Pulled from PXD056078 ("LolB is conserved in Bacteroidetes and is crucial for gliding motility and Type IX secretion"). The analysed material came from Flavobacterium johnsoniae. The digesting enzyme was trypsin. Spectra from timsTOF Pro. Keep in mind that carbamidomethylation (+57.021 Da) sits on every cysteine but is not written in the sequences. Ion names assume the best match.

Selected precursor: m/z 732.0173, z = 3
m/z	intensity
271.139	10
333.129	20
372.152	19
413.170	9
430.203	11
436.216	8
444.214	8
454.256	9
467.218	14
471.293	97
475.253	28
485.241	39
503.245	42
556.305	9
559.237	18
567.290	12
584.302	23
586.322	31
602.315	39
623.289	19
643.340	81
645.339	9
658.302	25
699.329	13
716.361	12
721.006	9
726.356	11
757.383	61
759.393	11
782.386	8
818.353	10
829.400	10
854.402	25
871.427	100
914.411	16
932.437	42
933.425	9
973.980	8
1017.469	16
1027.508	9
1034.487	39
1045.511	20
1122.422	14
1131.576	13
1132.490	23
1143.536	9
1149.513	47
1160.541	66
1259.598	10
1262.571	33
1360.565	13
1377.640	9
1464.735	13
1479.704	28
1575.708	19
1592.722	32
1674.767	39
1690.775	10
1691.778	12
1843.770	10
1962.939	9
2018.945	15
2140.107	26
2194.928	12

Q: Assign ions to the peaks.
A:
  372.152 b5-H2O
  436.216 y8²⁺
  471.293 y4
  475.253 a6
  485.241 b6-H2O
  503.245 b6
  584.302 b7-H2O
  586.322 y5
  602.315 b7
  623.289 y11-NH3²⁺
  643.340 y6
  699.329 b8-NH3
  716.361 b8
  757.383 y7
  854.402 y8-NH3
  871.427 y8
  914.411 b10-H2O
  932.437 b10
  1017.469 y9-NH3
  1027.508 b11-H2O
  1034.487 y9
  1045.511 b11
  1132.490 y10-NH3
  1149.513 y10
  1160.541 b12
  1377.640 y12
  1575.708 y14-NH3
  1592.722 y14
  1674.767 y15-NH3
  1691.778 y15
  1962.939 y18

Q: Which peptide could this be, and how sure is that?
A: SSGTGIVNTDIDYNNGDPNIK [0.99]

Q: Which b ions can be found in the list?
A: b6, b7, b8, b10, b11 and b12.